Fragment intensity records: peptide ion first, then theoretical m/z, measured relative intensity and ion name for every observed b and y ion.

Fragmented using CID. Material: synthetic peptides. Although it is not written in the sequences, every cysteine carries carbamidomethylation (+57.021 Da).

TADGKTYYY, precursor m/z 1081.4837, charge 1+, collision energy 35
345.145 ... 2 = y2,
473.235 ... 16 = b5,
574.283 ... 19 = b6,
609.255 ... 1 = y4,
737.346 ... 45 = b7,
794.372 ... 24 = y6,
900.410 ... 100 = b8,
909.399 ... 10 = y7

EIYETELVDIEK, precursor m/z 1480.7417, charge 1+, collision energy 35
504.266 ... 41 = y4,
535.240 ... 8 = b4,
603.335 ... 40 = y5,
636.288 ... 25 = b5,
716.419 ... 54 = y6,
765.330 ... 47 = b6,
845.461 ... 15 = y7,
878.414 ... 75 = b7,
946.509 ... 54 = y8,
977.483 ... 100 = b8,
1075.552 ... 18 = y9,
1092.510 ... 69 = b9,
1205.594 ... 35 = b10,
1238.615 ... 40 = y10,
1334.636 ... 15 = b11,
1351.699 ... 13 = y11

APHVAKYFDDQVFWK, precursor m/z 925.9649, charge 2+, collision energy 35
306.156 ... 2 = b3,
333.192 ... 4 = y2,
405.224 ... 5 = b4,
476.262 ... 6 = b5,
480.261 ... 7 = y3,
579.329 ... 2 = y4,
604.357 ... 4 = b6,
686.338 ... 2 = b12++,
707.388 ... 13 = y5,
723.856 ... 2 = y11++,
759.872 ... 7 = b13++,
767.420 ... 4 = b7,
773.390 ... 2 = y12++,
822.414 ... 22 = y6,
841.920 ... 100 = y13++,
852.912 ... 16 = b14++,
890.446 ... 7 = y14++,
914.488 ... 4 = b8,
937.441 ... 4 = y7,
1029.515 ... 15 = b9,
1084.510 ... 11 = y8,
1144.542 ... 10 = b10,
1247.573 ... 21 = y9,
1272.601 ... 2 = b11,
1371.669 ... 8 = b12,
1375.668 ... 9 = y10,
1446.705 ... 15 = y11,
1518.738 ... 5 = b13,
1545.774 ... 5 = y12

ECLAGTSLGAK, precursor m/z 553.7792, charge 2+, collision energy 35
218.150 ... 2 = y2,
275.171 ... 18 = y3,
290.081 ... 9 = b2,
388.255 ... 9 = y4,
403.165 ... 9 = b3,
409.243 ... 7 = y9++,
474.202 ... 9 = b4,
475.287 ... 47 = y5,
489.258 ... 24 = y10++,
531.223 ... 4 = b5,
576.335 ... 18 = y6,
632.271 ... 2 = b6,
633.357 ... 100 = y7,
704.394 ... 60 = y8,
719.303 ... 18 = b7,
817.478 ... 31 = y9,
832.387 ... 7 = b8,
960.445 ... 11 = b10

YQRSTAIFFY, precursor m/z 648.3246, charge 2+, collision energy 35
292.129 ... 4 = b2,
329.150 ... 44 = y2,
448.230 ... 4 = b3,
476.218 ... 46 = y3,
484.253 ... 17 = b8++,
502.764 ... 2 = y8++,
535.262 ... 12 = b4,
557.788 ... 100 = b9++,
566.793 ... 1 = y9++,
589.302 ... 7 = y4,
636.310 ... 4 = b5,
707.347 ... 12 = b6,
761.387 ... 1 = y6,
820.431 ... 98 = b7,
848.419 ... 1 = y7,
967.500 ... 78 = b8,
1004.520 ... 5 = y8,
1114.568 ... 11 = b9

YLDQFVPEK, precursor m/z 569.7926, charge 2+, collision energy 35
276.155 ... 3 = y2,
277.155 ... 13 = b2,
310.176 ... 3 = y5++,
373.208 ... 100 = y3,
374.205 ... 14 = y6++,
392.182 ... 8 = b3,
472.277 ... 14 = y4,
488.261 ... 1 = y8++,
520.240 ... 6 = b4,
619.345 ... 11 = y5,
667.309 ... 10 = b5,
747.404 ... 7 = y6,
766.377 ... 69 = b6,
862.430 ... 59 = y7,
863.430 ... 19 = b7,
975.515 ... 3 = y8,
992.472 ... 3 = b8

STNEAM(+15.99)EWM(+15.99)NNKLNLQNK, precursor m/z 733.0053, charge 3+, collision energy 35
261.156 ... 3 = y2,
303.130 ... 3 = b3,
389.214 ... 3 = y3,
429.264 ... 2 = y7++,
432.173 ... 10 = b4,
486.285 ... 7 = y8++,
502.298 ... 5 = y4,
503.210 ... 7 = b5,
543.307 ... 12 = y9++,
616.341 ... 22 = y5,
650.245 ... 7 = b6,
709.864 ... 12 = y11++,
774.385 ... 31 = y12++,
779.288 ... 3 = b7,
791.337 ... 3 = b13++,
848.359 ... 56 = b14++,
857.520 ... 2 = y7,
883.422 ... 100 = y14++,
904.901 ... 5 = b15++,
947.943 ... 50 = y15++,
965.367 ... 3 = b8,
968.930 ... 2 = b16++,
971.563 ... 1 = y8,
1004.964 ... 93 = y16++,
1025.952 ... 2 = b17++,
1055.488 ... 2 = y17++,
1112.402 ... 1 = b9

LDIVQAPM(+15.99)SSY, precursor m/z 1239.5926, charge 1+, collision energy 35
600.233 ... 100 = y5,
640.366 ... 10 = b6,
671.271 ... 31 = y6,
799.329 ... 16 = y7,
884.455 ... 3 = b8,
898.398 ... 5 = y8,
971.487 ... 6 = b9,
1011.482 ... 3 = y9,
1058.519 ... 18 = b10

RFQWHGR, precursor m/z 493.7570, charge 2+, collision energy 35
175.119 ... 25 = y1,
232.140 ... 14 = y2,
304.177 ... 6 = b2,
309.661 ... 6 = b4++,
342.172 ... 5 = y5++,
369.199 ... 31 = y3,
378.190 ... 34 = b5++,
406.701 ... 36 = b6++,
415.706 ... 36 = y6++,
432.235 ... 21 = b3,
555.279 ... 26 = y4,
618.315 ... 23 = b4,
683.337 ... 32 = y5,
755.374 ... 39 = b5,
812.395 ... 65 = b6,
830.406 ... 100 = y6

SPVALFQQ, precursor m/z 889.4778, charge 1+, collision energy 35
275.135 ... 4 = y2,
284.160 ... 4 = b3,
355.198 ... 12 = b4,
422.203 ... 17 = y3,
468.282 ... 46 = b5,
535.287 ... 13 = y4,
606.325 ... 24 = y5,
615.350 ... 91 = b6,
705.393 ... 6 = y6,
743.409 ... 100 = b7,
802.446 ... 2 = y7

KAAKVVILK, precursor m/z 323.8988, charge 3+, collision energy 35
130.602 ... 12 = y2++,
136.092 ... 1 = b3++,
147.113 ... 16 = y1,
187.144 ... 4 = y3++,
200.139 ... 8 = b2,
236.678 ... 19 = y4++,
249.674 ... 11 = b5++,
260.197 ... 15 = y2,
271.176 ... 5 = b3,
286.213 ... 46 = y5++,
299.208 ... 13 = b6++,
350.260 ... 4 = y6++,
355.750 ... 6 = b7++,
373.281 ... 57 = y3,
385.779 ... 16 = y7++,
399.271 ... 38 = b4,
412.292 ... 34 = b8++,
421.297 ... 100 = y8++,
472.349 ... 35 = y4,
498.340 ... 4 = b5,
571.418 ... 7 = y5,
597.408 ... 1 = b6